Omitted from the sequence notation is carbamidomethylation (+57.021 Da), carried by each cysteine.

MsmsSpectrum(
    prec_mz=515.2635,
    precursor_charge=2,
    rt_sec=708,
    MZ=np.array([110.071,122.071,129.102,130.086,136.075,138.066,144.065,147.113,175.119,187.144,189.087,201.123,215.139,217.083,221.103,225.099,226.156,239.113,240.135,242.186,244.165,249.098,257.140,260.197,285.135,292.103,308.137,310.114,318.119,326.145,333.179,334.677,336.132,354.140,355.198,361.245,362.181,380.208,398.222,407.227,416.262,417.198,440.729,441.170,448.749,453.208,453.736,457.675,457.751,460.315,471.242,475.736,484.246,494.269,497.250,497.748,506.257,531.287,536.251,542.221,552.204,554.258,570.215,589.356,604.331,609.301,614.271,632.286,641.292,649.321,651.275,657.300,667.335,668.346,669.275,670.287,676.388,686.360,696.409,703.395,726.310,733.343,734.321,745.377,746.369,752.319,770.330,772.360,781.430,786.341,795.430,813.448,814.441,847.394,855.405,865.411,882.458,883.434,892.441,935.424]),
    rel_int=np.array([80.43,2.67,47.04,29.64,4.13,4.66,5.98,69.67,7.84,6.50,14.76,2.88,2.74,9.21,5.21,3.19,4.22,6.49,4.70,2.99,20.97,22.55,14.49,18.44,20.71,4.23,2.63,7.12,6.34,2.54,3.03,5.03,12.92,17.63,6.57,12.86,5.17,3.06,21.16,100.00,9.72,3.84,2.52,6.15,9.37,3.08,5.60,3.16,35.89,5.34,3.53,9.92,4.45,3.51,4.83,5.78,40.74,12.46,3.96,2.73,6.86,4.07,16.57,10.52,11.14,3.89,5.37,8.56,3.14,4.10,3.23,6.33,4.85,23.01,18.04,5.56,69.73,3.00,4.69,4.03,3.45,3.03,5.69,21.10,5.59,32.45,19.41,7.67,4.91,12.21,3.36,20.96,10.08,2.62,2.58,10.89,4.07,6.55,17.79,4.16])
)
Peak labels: [(407.23, "y7++"), (110.07, "imm(H)"), (676.39, "y6+"), (147.11, "y1+"), (129.10, "y1-H2O+"), (506.26, "p-H2O++"), (457.75, "y8++"), (752.32, "b7-H2O+"), (130.09, "y1-NH3+"), (398.22, "y7-H2O++"), (813.45, "y7+"), (770.33, "b7+"), (260.20, "y2+"), (354.14, "b3+"), (570.22, "b5+"), (189.09, "a2+"), (336.13, "b3-H2O+"), (361.25, "y3+"), (865.41, "b8-H2O+"), (589.36, "y5+"), (448.75, "y8-H2O++"), (217.08, "b2+"), (552.20, "b5-H2O+"), (187.14, "internal-TL-CO"), (239.11, "internal-TH"), (441.17, "b4+"), (460.32, "y4+"), (221.10, "internal-TH-H2O"), (417.20, "internal-SEVT"), (795.43, "y7-H2O+"), (651.28, "b6-H2O+"), (225.10, "internal-HS"), (453.21, "internal-HSEV"), (242.19, "y2-H2O+"), (201.12, "internal-VT"), (215.14, "internal-TL"), (542.22, "a5+"), (326.15, "a3+")]
Plausible peptides:
* DTHSEVTLK (99%)
PTMs: none; Elemental formula: C43H72N12O17; Bond coverage: 8 of 8; From protein: Inhibitor of nuclear factor kappa-B kinase-interacting protein (Ikbip, Q9DBZ1); Protein positions: 176-184; Stretches of unproven order: none

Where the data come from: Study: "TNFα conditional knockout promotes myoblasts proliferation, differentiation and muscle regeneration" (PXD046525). The sample was sourced from Mus musculus. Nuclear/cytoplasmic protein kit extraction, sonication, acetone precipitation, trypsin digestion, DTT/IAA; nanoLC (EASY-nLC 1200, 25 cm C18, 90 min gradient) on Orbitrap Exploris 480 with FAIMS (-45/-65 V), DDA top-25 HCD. The sample: material: primary myoblasts; genotype: floxed control (Tnf flox); time: 2 days differentiation; extract: nuclear protein fraction. The digest was prepared with trypsin. Fragment spectra were generated by HCD and measured on Orbitrap Exploris 480.